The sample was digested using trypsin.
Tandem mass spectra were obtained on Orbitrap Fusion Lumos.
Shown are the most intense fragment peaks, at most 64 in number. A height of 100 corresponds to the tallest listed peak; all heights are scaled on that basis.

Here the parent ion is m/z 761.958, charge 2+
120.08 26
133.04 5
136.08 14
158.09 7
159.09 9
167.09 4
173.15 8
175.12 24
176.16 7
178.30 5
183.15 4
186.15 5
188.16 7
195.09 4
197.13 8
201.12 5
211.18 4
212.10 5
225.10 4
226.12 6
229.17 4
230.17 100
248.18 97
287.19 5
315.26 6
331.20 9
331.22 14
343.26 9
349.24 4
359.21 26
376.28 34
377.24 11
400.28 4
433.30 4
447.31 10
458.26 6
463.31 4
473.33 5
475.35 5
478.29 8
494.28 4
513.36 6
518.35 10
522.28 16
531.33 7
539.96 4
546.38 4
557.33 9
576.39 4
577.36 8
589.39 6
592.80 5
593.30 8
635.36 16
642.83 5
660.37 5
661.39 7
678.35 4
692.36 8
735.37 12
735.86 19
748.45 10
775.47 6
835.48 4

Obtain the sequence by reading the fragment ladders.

The uncharged mass of the precursor at m/z 761.958 (2+) is 1521.901 Da.

y series read C-terminus first; origin at water plus a proton (19.018):
y1 376.28: +357.26 = K(+229.16)
y2 447.31: +71.03 = A
y3 518.35: +71.04 = A
y4 589.39: +71.04 = A
y5 775.47: +186.08 = W
From the last y ion to the intact peptide (MH+): 747.44 = a stretch of undetermined residues

The b ions, taken from the N-terminus, build up from a proton (1.007):
b1 359.21: +358.20 = E with the terminal +229.16
b2 522.28: +163.07 = Y
b3 635.36: +113.08 = L/I
b4 748.45: +113.09 = L/I

Match: [TMT6plex]-EYILWAAAK[TMT6plex], calculated mass 1521.896 Da. The ladders do not distinguish L from I.

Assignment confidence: 0.99
Annotation: 230.17 = whole tag; 376.28 = y(1); 359.21 = b(1); 635.36 = b(3); 522.28 = b(2); 136.08 = immonium Y; 331.22 = a(1); 518.35 = y(3); 748.45 = b(4); 447.31 = y(2); 159.09 = immonium W; 589.39 = y(4); 775.47 = y(5); 494.28 = a(2)